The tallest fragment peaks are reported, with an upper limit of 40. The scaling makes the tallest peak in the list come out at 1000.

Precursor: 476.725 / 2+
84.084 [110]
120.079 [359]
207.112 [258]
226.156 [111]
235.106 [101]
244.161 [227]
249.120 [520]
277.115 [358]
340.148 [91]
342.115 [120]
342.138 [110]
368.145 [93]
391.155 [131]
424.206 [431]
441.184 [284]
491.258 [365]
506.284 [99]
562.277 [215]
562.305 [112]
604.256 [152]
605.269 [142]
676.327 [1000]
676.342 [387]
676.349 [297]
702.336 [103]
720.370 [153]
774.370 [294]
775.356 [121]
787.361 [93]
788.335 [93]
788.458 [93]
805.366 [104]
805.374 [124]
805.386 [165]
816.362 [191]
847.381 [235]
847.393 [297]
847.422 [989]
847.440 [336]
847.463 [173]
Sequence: FENASTQR, confident
Theoretical neutral mass: 951.4410 Da; Bond coverage: 4 of 7; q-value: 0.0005; Protein: NADH-quinone oxidoreductase subunit I (nuoI, O25858); Protein's organism: Helicobacter pylori; Order not fixed by the main ion series: S5-R8
Fragment matches: 120.079 -> imm. F, 249.120 -> a2, 277.115 -> b2, 391.155 -> b3, 491.258 -> y4, 562.305 -> y5, 676.342 -> y6, 787.361 -> y7-H2O, 805.374 -> y7

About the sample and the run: Conditions of this sample: organism: Helicobacter pylori. Digestion of the proteins employed trypsin.